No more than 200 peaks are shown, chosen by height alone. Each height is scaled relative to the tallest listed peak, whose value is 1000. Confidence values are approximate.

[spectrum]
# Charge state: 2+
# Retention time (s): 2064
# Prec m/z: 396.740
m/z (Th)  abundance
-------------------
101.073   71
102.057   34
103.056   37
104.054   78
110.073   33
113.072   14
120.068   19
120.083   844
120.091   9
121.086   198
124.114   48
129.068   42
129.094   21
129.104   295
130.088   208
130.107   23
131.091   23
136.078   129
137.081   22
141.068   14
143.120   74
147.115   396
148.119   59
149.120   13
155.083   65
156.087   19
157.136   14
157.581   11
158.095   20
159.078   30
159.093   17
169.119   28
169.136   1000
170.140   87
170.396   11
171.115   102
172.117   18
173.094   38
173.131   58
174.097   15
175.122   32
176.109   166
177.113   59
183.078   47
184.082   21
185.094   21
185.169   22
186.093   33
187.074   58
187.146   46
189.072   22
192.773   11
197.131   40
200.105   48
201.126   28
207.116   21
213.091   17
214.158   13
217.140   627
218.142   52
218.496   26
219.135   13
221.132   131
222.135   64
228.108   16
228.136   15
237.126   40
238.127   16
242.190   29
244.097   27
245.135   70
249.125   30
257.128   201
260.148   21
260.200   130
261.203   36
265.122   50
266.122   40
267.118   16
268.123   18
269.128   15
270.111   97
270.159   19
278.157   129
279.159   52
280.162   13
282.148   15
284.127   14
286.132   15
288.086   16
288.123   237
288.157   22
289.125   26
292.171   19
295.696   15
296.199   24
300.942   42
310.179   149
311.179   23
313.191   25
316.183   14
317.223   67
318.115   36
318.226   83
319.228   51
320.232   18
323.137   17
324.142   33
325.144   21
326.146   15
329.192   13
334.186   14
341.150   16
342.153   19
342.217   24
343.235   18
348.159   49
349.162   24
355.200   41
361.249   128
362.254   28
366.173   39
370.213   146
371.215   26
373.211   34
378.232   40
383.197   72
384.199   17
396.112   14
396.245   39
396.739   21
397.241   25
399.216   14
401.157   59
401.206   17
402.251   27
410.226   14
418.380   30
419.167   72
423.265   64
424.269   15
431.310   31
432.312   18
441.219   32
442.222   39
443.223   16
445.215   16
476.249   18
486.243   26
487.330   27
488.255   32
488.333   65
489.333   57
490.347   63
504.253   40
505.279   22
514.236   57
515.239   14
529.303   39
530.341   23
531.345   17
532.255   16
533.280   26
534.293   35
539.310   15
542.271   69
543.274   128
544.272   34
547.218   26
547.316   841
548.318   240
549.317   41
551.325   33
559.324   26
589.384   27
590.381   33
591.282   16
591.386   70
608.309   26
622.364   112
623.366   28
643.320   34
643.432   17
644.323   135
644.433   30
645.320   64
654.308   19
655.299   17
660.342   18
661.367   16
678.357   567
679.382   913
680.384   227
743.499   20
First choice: IGAQLYK (confidence 0.99)
Modifications: none | Monoisotopic mass: 791.4541 Da | Backbone bonds with an ion: 6 of 6 | Measured neutral mass: 791.465 Da | Order not shown by the fragments: none
What each peak is: 679.382: y6, 147.115: y1, 129.104: y1-H2O, 680.384: y6 iso1, 130.088: y1-NH3, 257.128: internal GAQ, 310.179: y2, 370.213: b4, 136.078: immonium Y, 622.364: y5, 171.115: b2, 143.120: a2, 101.073: immonium Q, 423.265: y3, 148.119: y1 iso1, 534.293: y4-NH3, 551.325: y4, 623.366: y5 iso1, 371.215: b4 iso1, 313.191: internal AQL, 342.217: a4, 131.091: y1-NH3 iso1, 130.107: y1-H2O iso1, 137.081: immonium Y iso1, 396.739: p 2+, 292.171: y2-H2O, 172.117: b2 iso1, 424.269: y3 iso1, 214.158: a3, 149.120: y1 iso2

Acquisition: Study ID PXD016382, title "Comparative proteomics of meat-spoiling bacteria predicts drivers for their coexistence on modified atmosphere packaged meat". The sample: material: bacterial cells; medium: meat simulation medium; time: exponential growth phase. The peptides come from proteins digested with trypsin. Spectra were recorded on Q Exactive HF-X using HCD fragmentation.